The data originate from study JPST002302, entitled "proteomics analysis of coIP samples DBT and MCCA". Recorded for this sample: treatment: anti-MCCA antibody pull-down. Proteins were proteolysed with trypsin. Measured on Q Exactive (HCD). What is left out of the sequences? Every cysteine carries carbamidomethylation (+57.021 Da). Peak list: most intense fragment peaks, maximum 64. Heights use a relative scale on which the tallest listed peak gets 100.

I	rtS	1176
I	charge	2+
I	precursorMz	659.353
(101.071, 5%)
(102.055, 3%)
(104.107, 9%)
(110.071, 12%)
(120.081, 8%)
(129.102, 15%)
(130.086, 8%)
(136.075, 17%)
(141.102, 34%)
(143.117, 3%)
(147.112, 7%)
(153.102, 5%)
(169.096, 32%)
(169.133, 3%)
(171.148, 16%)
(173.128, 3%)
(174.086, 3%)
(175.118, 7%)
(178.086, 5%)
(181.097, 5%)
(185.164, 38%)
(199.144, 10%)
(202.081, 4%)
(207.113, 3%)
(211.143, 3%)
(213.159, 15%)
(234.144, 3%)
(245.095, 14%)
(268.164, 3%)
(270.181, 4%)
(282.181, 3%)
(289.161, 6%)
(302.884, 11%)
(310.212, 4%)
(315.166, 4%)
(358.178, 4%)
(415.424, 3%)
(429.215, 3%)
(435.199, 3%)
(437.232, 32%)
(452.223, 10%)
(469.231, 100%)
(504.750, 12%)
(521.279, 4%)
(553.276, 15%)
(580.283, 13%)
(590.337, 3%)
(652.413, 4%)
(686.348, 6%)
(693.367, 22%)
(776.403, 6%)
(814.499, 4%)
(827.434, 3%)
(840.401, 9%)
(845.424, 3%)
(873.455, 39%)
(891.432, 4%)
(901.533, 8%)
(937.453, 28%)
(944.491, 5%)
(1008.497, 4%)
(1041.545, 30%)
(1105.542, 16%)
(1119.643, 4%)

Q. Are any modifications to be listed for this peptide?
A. Yes, record oxidation on M6.

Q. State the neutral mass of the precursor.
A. It comes to 1316.691 Da, via (m/z − 1.00728) × 2.

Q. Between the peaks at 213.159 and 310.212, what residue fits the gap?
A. The match is proline (P): gap 97.053, residue mass 97.053.

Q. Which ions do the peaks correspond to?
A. 175.118 = y1, 289.161 = y3, 452.223 = y4, 580.283 = y5, 693.367 = y6, 840.401 = y7, 937.453 = y8, 469.231 = y8++, 1008.497 = y9, 504.750 = y9++, 1105.542 = y10, 553.276 = y10++, 213.159 = b2, 310.212 = b3, 435.199 = y4-NH3, 776.403 = y7-CH4SO, 873.455 = y8-CH4SO, 437.232 = y8-CH4SO++, 944.491 = y9-CH4SO, 1041.545 = y10-CH4SO, 521.279 = y10-CH4SO++, 185.164 = a2, 141.102 = int PA-CO, 169.096 = int PA, 211.143 = int LP, 245.095 = int PM[Oxidation], 282.181 = int LPA, 358.178 = int PM[Oxidation]L, 429.215 = int APM[Oxidation]L, 101.071 = imm(Q), 136.075 = imm(Y)

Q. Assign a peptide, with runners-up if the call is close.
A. VLPAPM[Oxidation]LQYGGR
Conf.: firm, 99%

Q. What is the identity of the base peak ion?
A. The peak at m/z 469.231 comes from y8++, that is, the last 8 residues (PMLQYGGR), charge 2+.

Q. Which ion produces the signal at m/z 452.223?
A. The identity of the m/z 452.223 peak is y4: the last 4 residues (YGGR), charge 1+.

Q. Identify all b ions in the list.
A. b2 and b3.